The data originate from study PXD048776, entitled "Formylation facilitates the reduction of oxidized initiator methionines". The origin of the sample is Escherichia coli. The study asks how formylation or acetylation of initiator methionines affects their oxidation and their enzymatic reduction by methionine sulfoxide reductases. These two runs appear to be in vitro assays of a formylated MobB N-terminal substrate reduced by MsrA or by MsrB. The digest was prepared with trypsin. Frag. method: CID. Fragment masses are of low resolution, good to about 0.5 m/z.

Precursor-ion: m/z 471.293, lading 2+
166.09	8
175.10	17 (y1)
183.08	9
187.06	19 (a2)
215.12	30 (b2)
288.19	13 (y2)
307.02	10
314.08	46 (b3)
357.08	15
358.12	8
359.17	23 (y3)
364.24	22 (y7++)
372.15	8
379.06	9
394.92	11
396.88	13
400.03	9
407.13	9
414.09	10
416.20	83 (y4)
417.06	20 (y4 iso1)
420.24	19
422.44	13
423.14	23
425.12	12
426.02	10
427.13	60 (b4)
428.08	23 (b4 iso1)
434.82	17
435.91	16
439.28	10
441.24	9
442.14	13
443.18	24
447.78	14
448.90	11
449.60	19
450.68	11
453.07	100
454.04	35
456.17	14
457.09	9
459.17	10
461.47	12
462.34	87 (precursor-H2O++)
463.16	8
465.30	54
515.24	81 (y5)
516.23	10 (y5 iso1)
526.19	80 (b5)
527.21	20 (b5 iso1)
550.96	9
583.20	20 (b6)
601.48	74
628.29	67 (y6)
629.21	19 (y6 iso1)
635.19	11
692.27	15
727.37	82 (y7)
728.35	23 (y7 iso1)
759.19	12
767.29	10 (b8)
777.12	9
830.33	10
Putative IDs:
1. DVVIVGALR (0.99)
Calculated mass: 940.5706 Da; Matched intensity: 54%; Cleavages seen: 7 of 8; From protein: Probable acetyl-CoA acetyltransferase (yqeF, Q46939); Precursor neutral mass: 940.571 Da